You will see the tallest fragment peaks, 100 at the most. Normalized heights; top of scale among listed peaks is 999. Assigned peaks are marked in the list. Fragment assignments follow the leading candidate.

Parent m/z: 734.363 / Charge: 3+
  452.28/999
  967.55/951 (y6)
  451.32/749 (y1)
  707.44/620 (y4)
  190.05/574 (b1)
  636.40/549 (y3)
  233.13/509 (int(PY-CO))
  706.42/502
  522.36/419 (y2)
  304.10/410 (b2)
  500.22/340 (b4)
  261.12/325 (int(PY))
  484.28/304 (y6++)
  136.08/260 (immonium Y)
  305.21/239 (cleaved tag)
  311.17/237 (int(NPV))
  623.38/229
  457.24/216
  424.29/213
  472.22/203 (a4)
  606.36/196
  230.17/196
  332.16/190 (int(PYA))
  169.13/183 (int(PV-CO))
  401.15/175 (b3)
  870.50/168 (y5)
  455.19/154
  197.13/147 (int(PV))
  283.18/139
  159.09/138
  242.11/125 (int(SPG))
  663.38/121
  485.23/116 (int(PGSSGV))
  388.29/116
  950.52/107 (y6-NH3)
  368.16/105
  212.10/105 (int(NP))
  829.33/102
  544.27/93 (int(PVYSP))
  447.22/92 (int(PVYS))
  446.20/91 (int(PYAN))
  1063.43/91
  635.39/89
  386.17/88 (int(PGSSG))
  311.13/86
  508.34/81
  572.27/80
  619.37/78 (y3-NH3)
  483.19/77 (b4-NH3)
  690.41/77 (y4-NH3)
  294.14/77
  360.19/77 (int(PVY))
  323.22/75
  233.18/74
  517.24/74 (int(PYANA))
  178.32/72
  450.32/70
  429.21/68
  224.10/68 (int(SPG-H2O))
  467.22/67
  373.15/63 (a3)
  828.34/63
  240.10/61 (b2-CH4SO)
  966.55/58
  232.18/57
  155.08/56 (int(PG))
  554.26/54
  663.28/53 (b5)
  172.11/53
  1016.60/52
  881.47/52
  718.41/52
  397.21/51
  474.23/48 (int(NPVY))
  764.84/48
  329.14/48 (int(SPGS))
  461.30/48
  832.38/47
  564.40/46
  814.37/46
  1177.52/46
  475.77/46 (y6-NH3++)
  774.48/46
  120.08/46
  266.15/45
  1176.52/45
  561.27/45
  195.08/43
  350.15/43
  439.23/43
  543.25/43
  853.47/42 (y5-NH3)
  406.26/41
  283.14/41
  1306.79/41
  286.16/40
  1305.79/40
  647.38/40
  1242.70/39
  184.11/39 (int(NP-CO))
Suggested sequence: [Acetyl]-M[Oxidation]NPVYSPGSSGVPYANAK[TMTpro]
Chance of being right: 0.99
Also possible: n/a
Modifications: acetylation on the N-terminus, oxidation on M1 and a TMTpro tag on K18; Calculated mass: 2200.0795 Da; Matched intensity: 61%; Bonds covered: 11 of 17; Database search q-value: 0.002; Protein: Myelin-associated neurite-outgrowth inhibitor (FAM168B, A1KXE4); Measured neutral mass: 2200.067 Da; Residues the ladder does not order: S6-V12

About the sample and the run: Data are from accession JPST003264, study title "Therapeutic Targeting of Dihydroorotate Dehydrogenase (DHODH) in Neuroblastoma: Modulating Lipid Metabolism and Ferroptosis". Sample from Homo sapiens. Sample conditions: strain: SK-N-BE(2)C; material: cells; medium: DMEM with 10% fetal bovine serum; mixed conditions: Regorafenib vs DMSO vehicle, DHODH shRNA knockdown vs LacZ control; fraction: fraction 7. Digest: trypsin. Recorded with HCD fragmentation (instrument: Orbitrap Fusion Lumos).